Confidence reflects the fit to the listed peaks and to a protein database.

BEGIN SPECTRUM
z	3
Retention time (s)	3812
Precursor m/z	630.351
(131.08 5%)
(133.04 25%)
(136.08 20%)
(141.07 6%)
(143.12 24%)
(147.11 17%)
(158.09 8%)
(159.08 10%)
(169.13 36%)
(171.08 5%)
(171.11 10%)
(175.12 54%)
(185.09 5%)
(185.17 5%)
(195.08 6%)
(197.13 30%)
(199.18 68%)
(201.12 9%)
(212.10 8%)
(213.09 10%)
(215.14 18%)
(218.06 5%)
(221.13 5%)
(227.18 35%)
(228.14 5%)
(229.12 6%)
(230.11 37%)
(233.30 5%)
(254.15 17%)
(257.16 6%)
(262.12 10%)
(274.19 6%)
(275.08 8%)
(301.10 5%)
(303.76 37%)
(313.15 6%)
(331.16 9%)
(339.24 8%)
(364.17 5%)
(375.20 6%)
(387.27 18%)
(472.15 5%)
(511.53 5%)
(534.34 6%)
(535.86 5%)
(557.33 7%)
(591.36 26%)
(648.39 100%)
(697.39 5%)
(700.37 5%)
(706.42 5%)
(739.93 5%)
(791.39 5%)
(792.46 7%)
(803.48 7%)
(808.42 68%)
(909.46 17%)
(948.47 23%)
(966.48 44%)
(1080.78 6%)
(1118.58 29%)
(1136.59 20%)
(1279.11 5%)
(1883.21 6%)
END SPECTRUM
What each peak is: 175.12 y1 +R, 274.19 y2 +V, 387.27 y3 +L, 534.34 y4 +F, 591.36 y5 +G, 648.39 y6 +G, 808.42 y7 +C[Carbamidomethyl], 909.46 y8 +T, 966.48 y9 +G, 1136.59 y11 +GL, 227.18 b2 +LL, 557.33 b5 +TQT, 158.09 y1-17, 257.16 y2-17, 791.39 y7-17, 948.47 y9-18, 1118.58 y11-18, 792.46 b8-18, 199.18 a2, 131.08 GT-28 internal, 141.07 GT-18 internal, 143.12 GL-28 internal, 159.08 GT internal, 169.13 PV-28 internal, 171.11 GL internal, 197.13 PV internal, 212.10 TQ-18 internal, 215.14 LT internal, 218.06 C[Carbamidomethyl]G internal, 228.14 GLG internal, 230.11 TQ internal, 254.15 PVG internal, 262.12 GGF internal, 275.08 C[Carbamidomethyl]GG internal, 313.15 TQT-18 internal, 331.16 TQT internal, 375.20 GGFL internal, 133.04 C(cam) immonium
ID: LLTQTPVGLGTC[Carbamidomethyl]GGFLVR
Est. probability: 99%
Lower-ranked matches: none in contention
Mods: carbamidomethylation on C12
Molecular formula: C84H141N23O24S
Monoisotopic mass: 1888.0241 Da
Matched intensity: 80%
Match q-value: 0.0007
Organism: Equus caballus
Observed mass: 1888.031 Da
Order taken from the database: T3-T5, P6-V7, G8-L9

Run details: Species sampled: Equus caballus. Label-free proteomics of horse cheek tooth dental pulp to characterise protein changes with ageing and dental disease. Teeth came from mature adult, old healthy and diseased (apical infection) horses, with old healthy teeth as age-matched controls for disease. Enzyme: trypsin. The mass spectrometer was Q Exactive HF.